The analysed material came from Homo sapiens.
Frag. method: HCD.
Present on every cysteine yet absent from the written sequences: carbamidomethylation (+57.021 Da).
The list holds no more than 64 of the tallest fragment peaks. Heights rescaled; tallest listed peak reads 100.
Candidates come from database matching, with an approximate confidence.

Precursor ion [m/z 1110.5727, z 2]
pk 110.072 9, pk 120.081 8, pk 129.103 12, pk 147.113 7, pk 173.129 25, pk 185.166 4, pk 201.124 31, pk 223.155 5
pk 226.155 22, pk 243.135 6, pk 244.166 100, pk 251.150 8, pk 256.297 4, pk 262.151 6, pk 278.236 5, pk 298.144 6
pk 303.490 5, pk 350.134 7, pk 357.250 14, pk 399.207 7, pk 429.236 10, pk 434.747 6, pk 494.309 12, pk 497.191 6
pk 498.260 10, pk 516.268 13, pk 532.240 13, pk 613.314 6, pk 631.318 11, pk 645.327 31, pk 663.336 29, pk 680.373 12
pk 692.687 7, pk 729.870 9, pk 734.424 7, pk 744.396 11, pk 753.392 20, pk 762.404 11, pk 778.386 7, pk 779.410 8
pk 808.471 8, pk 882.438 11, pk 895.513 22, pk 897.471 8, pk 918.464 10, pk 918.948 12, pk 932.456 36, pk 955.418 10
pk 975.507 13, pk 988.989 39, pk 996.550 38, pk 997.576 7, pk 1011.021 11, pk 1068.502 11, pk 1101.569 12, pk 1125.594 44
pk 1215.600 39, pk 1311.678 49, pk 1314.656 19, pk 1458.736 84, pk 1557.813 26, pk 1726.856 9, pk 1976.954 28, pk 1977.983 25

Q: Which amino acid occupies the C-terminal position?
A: K, that is, lysine.

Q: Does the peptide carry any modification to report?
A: Negative.

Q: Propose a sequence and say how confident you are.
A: SLIDSFVFWETSKGEHLPK 99%

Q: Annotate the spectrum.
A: immonium H at 110.072 | immonium F at 120.081 | y1-H2O at 129.103 | y1 at 147.113 | a2 at 173.129 | b2 at 201.124 | internal-HL-CO at 223.155 | y2-H2O at 226.155 | y2 at 244.166 | internal-HL at 251.150 | internal-DSF at 350.134 | y3 at 357.250 | b4 at 429.236 | y4 at 494.309 | b5-H2O at 498.260 | b5 at 516.268 | b6-H2O at 645.327 | b6 at 663.336 | y6 at 680.373 | y12++ at 729.870 | b7-H2O at 744.396 | b7 at 762.404 | y13++ at 779.410 | y7 at 808.471 | b16++ at 932.456 | b17++ at 988.989 | y9 at 996.550 | precursor-H2O++ at 1101.569 | y10 at 1125.594 | y11 at 1311.678 | y12 at 1458.736 | y13 at 1557.813

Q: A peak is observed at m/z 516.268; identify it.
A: The peak at m/z 516.268 is assigned to b5, which represents the first 5 residues (SLIDS), charge 1+.

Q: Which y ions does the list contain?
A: y1, y2, y3, y4, y6, y7, y9, y10, y11, y12 and y13.

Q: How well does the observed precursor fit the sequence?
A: +2.1 ppm, based on a calculated m/z of 1110.5704.

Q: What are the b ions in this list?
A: b2, b4, b5, b6, b7, b16 and b17.